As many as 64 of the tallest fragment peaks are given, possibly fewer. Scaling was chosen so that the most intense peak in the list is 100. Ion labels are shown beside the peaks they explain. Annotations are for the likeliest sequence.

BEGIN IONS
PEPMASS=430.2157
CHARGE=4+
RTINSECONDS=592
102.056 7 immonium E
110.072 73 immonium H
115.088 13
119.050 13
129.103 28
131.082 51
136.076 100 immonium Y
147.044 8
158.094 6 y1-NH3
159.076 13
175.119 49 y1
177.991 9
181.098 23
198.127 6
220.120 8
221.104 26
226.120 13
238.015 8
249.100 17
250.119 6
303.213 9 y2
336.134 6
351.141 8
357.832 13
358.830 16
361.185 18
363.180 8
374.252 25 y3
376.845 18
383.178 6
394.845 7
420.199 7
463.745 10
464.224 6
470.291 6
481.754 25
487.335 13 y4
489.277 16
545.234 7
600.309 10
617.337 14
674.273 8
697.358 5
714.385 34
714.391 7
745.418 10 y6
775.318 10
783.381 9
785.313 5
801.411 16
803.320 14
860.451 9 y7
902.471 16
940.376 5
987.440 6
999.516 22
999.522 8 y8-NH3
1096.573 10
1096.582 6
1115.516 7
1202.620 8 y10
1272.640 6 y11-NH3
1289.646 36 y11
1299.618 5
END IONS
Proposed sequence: YQHSGERDEELAKR - 90%
Protein: Integrase (Cgl1881, Q8NPD2); Position in protein: 367-380; Species: Corynebacterium glutamicum; Precursor neutral mass: 1716.834 Da; Residues the ladder does not order: Y1-H3, G5-R7

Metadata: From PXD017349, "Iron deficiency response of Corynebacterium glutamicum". The origin of the sample is Corynebacterium glutamicum ATCC 13032. Sample details: strain: ATCC 13032; genotype: wild type; material: cells; medium: glucose minimal medium; time: late exponential phase; treatment: regular iron; dose: 36 µM iron. The digesting enzyme was trypsin. Tandem mass spectra were obtained on TripleTOF 6600.